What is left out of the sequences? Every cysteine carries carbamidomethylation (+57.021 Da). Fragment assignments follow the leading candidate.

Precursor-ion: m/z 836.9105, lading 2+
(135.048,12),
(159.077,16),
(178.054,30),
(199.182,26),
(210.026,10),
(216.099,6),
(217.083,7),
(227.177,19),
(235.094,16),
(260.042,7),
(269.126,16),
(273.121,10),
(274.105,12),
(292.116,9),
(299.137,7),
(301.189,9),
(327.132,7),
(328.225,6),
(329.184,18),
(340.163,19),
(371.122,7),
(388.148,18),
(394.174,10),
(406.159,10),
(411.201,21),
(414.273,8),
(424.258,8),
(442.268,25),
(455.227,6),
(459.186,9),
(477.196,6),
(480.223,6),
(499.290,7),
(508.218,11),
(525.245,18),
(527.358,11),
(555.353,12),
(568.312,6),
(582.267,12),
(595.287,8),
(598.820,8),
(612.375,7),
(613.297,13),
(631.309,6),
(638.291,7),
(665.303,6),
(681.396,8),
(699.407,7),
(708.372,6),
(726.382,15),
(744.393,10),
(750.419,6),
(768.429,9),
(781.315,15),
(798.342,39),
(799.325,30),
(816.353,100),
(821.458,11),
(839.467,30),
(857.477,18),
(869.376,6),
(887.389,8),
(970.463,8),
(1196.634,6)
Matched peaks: internal TG = 159.08; a2+ = 199.18; internal TGG = 216.10; y2-H2O+ = 217.08; b2+ = 227.18; y2+ = 235.09; internal PGN = 269.13; internal NGT = 273.12; y3-H2O+ = 274.11; y3+ = 292.12; b3+ = 328.23; internal ITGG = 329.18; internal APGN = 340.16; y4-H2O+ = 388.15; y4+ = 406.16; internal PGNAA = 411.20; a5+ = 414.27; b5-H2O+ = 424.26; b5+ = 442.27; y5-H2O+ = 459.19; y5+ = 477.20; internal PGNAAN = 525.25; a6+ = 527.36; b6+ = 555.35; b7+ = 612.38; b8-H2O+ = 681.40; b8+ = 699.41; b9-H2O+ = 768.43; y9-H2O+ = 798.34; y9-NH3+ = 799.33; y9+ = 816.35; b10-H2O+ = 839.47; b10+ = 857.48; y10-H2O+ = 869.38; y10+ = 887.39; b14+ = 1196.63
Leading candidate: LITGGLGSSAPGNAANGTD (confidence 99%)
Modified residues: none
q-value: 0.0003
Protein match: S-layer protein (KsCSTR_09970, A0A6G7GLF5)
Protein positions: 139-157
Measured neutral mass: 1671.806 Da

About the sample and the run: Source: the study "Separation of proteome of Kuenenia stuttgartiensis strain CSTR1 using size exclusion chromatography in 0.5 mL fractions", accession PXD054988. Derived from Candidatus Kuenenia stuttgartensis. French press lysis, SEC (Superdex 200, 100 mM ammonium bicarbonate), GAPDH internal standard, DTT/IAA, trypsin digestion, C18 desalting, nano-LC-MS/MS on Orbitrap Fusion, 60 min gradient. Recorded for this sample: run type: fraction series; strain: CSTR1; material: cell extract; extract: size exclusion fraction F3 (0.5 mL); fraction: F3. The peptides result from digestion with trypsin. These are HCD spectra acquired on Orbitrap Fusion.